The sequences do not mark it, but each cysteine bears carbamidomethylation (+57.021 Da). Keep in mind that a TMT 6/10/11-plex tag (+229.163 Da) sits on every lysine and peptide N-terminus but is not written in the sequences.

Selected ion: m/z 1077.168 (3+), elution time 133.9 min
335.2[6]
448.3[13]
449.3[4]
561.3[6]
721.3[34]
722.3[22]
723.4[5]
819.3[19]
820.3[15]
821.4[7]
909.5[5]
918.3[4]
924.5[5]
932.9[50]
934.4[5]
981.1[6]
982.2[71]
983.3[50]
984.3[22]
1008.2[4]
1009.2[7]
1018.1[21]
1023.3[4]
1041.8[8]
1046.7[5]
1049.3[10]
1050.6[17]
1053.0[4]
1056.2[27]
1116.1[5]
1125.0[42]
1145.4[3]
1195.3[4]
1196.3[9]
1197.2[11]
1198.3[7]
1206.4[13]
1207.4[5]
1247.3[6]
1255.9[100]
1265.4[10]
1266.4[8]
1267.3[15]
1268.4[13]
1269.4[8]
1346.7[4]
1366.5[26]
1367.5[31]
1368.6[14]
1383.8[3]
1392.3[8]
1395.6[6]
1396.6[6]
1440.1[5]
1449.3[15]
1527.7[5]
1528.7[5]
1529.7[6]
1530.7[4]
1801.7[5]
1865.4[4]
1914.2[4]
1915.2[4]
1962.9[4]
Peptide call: NM[Oxidation]NTLYPDATPEELQAM[Oxidation]DNVCIICR 99%
PTMs: oxidation on M2 and oxidation on M17
Explained intensity: 33%
Species: Homo sapiens
Neutral mass: 3228.482 Da
Matched peaks:
y2 335.2
y3 448.3
y4 561.3
y5 721.3
y7 934.4
y8 1049.3
y9 1196.3
y10 1267.3
y11 1395.6
y20^2 1206.4
b9 1265.4
b10 1366.5
b15 1962.9
b9-H2O 1247.3
b5 or y13^2 819.3
b6 or b15^2 982.2
y3 iso1 449.3
b9 iso1 1266.4
y10 iso1 1268.4
y11 iso1 1396.6

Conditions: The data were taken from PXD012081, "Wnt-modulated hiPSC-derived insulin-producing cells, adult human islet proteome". The biological material was derived from Homo sapiens. Recorded for this sample: run type: fraction series; material: hiPSC-derived pancreatic endocrine cells and adult pancreatic islets (mixed in TMT pool); extract: basic pH reversed-phase peptide fraction. enzyme=trypsin. Which instrument and fragmentation? Orbitrap Fusion and CID. MS2 resolution: low (0.5 m/z tolerance).